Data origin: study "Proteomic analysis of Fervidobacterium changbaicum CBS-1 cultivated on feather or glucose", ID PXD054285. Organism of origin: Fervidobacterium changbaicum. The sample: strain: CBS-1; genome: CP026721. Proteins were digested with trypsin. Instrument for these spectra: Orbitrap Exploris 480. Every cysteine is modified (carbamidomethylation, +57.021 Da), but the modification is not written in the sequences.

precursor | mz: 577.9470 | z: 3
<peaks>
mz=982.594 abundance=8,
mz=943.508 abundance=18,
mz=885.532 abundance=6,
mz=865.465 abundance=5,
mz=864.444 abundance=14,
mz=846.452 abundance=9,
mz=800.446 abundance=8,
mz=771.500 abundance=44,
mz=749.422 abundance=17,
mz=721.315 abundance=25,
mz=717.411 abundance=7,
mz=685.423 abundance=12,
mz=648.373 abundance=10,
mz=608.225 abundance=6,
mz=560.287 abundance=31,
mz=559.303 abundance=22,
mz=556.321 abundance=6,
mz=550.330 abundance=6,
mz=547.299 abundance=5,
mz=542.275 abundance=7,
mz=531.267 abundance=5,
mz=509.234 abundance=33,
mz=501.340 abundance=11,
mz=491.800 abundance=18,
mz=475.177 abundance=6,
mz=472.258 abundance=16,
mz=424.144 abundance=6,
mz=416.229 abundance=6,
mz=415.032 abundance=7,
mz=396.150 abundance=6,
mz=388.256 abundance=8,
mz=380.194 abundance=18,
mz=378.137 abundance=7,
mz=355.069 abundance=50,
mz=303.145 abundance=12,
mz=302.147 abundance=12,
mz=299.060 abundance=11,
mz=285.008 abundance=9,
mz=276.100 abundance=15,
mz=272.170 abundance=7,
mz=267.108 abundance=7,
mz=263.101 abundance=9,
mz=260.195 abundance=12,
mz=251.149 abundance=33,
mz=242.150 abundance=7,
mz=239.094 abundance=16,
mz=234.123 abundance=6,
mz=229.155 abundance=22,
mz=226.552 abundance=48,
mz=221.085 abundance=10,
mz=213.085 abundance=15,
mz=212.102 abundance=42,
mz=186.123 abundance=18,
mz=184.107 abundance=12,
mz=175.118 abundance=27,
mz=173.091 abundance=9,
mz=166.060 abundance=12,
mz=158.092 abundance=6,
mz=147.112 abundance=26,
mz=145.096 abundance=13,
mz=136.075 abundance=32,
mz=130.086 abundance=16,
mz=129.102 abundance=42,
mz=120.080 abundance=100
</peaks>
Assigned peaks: 147.112 y1; 260.195 y2; 388.256 y3; 501.340 y4; 648.373 y5; 749.422 y6; 864.444 y7; 251.149 b2; 380.194 b3; 509.234 b4; 721.315 b6; 129.102 y1-H2O; 130.086 y1-NH3; 685.423 y6-CH4SO; 800.446 y7-CH4SO; 378.137 internal-HEE-H2O; 396.150 internal-HEE; 120.080 immonium F
Possible identities:
1. IHEEPDFDTM(ox)LQLK - 0.99
Mods: oxidation on M10 | Theoretical neutral mass: 1730.8185 Da | Precursor error: +0.4 ppm | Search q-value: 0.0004 | From protein: Ribonuclease R (rnr, A0AAE5XC99) | Neutral mass: 1730.819 Da | Order not shown by the fragments: I1-H2, P5-D6